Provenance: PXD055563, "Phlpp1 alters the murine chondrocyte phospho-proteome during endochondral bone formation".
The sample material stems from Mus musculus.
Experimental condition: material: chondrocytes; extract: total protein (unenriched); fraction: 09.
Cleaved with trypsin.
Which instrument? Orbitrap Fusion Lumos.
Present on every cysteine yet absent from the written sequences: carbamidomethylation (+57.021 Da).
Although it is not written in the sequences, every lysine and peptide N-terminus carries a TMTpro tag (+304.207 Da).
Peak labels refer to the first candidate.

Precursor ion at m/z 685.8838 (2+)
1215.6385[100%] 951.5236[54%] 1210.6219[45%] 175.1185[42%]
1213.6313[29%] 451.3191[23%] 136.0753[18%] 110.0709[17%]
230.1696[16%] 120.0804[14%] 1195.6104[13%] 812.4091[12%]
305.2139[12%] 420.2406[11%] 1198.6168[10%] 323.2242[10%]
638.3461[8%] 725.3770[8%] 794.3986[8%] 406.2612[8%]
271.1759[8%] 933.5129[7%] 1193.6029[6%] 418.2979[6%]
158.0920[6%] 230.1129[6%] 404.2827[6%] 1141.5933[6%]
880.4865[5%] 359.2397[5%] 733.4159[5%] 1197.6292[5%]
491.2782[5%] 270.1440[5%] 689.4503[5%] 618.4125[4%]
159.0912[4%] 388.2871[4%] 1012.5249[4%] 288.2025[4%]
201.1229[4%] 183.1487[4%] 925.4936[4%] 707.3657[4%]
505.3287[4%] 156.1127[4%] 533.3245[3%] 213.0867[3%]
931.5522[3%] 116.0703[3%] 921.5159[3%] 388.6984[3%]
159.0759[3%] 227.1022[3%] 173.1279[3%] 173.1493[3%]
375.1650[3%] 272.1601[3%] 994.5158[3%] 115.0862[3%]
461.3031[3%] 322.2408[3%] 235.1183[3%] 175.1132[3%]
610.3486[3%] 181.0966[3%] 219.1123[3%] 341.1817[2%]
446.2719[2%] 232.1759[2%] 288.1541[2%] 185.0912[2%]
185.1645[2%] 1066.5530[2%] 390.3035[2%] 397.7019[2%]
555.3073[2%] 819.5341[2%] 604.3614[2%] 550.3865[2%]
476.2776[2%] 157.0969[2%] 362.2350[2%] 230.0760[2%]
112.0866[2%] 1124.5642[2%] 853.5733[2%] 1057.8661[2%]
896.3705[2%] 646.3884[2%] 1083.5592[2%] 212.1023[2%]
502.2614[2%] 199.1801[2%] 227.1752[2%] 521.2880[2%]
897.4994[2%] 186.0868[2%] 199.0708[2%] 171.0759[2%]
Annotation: 112.09 (R-NH3 immonium), 120.08 (F immonium), 158.09 (y1-NH3), 175.12 (y1), 270.14 (int SSL-H2O), 271.18 (y2-NH3), 272.16 (int LSA), 288.15 (int SSL), 288.20 (y2), 305.21 (cleaved tag), 359.24 (y3), 420.24 (b1), 446.27 (y4), 491.28 (b2), 610.35 (a3), 638.35 (b3), 646.39 (y6), 707.37 (b4-H2O), 725.38 (b4), 733.42 (y7), 794.40 (b5-H2O), 812.41 (b5), 880.49 (y8), 897.50 (a6), 925.49 (b6), 933.51 (y9-H2O), 951.52 (y9), 994.52 (b7-H2O), 1012.52 (b7), 1083.56 (b8)
Sequences that fit:
- DAFSSLSALR	0.99
Modified residues: only the fixed ones | Formula: C54[13C]7H100N14[15N]2O19 | Calculated monoisotopic mass: 1369.7526 Da | Protein: Immunoglobulin superfamily containing leucine-rich repeat protein (Islr, Q6GU68) | Taxon: Mus musculus | Residues the ladder does not order: none